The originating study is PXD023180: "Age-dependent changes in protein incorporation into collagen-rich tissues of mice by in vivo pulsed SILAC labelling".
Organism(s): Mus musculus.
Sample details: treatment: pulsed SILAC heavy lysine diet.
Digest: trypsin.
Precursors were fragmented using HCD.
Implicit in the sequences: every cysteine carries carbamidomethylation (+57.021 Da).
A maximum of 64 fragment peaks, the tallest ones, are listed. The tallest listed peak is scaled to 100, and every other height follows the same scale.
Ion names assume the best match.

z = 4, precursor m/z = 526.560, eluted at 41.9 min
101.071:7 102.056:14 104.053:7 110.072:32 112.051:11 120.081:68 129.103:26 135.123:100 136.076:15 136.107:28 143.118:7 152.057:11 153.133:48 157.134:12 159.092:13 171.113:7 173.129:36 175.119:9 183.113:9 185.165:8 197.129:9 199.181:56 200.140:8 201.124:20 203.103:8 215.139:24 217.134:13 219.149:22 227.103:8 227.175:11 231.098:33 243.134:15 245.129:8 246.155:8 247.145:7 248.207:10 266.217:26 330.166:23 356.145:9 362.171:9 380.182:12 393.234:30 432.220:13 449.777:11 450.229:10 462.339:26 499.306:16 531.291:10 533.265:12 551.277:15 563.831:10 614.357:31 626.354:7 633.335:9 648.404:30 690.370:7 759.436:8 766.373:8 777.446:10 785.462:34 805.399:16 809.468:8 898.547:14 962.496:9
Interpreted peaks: 153.133 [y1], 266.217 [y2], 462.339 [y4], 648.404 [y6], 785.462 [y7], 393.234 [y7(2+)], 898.547 [y8], 449.777 [y8(2+)], 499.306 [y9(2+)], 563.831 [y10(2+)], 614.357 [y11(2+)], 626.354 [y17(3+)], 227.175 [b2], 777.446 [b7], 135.123 [y1-H2O], 136.107 [y1-NH3], 248.207 [y2-H2O], 759.436 [b7-H2O], 199.181 [a2], 330.166 [int. ETV], 450.229 [int. K[+6.0201]EGE], 102.056 [imm. E], 110.072 [imm. H]
Ranked matches:
  LIK[+6.0201]EGETVTEVIHGEPVIK[+6.0201] (confident)
PTMs: a heavy SILAC label on K3 and a heavy SILAC label on K19
Explained intensity: 51%
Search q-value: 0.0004
Protein: Periostin (Postn, Q62009)
Organism: Mus musculus
Precursor neutral mass: 2102.211 Da
Residues whose order the peaks leave open: K3-T7, G14-E15, P16-V17